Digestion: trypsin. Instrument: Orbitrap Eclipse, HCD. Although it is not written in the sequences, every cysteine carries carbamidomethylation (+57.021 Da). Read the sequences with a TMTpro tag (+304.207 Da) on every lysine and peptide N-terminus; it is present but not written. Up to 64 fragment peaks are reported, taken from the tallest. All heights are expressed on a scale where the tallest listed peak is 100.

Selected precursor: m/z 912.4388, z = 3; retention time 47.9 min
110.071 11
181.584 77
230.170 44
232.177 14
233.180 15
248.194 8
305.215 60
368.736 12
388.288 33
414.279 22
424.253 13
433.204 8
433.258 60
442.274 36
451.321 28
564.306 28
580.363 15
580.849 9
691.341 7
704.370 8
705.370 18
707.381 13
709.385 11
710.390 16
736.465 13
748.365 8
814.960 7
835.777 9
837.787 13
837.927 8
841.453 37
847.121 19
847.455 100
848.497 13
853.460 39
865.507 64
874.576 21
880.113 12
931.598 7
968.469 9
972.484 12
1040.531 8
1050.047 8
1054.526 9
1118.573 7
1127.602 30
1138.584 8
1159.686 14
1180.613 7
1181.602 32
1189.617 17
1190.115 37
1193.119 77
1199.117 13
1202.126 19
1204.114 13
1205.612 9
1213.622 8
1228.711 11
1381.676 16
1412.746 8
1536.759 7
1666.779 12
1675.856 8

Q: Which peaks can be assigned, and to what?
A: [(451.321, "y1 +K"), (580.363, "y2 +E"), (736.465, "y3 +R"), (368.736, "y3(2+)"), (865.507, "y4 +E"), (433.258, "y4(2+)"), (1127.602, "y6 +FD"), (564.306, "y6(2+)"), (442.274, "b1 +H"), (874.576, "b2 +K"), (931.598, "b3 +G"), (1159.686, "b5 +NN"), (424.253, "y4-H2O(2+)"), (1228.711, "b6-H3PO4"), (414.279, "a1"), (110.071, "imm(H)"), (305.215, "whole tag")]

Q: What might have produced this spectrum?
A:
1. HKGNNS(ph)S(ph)DFDEREK [99%]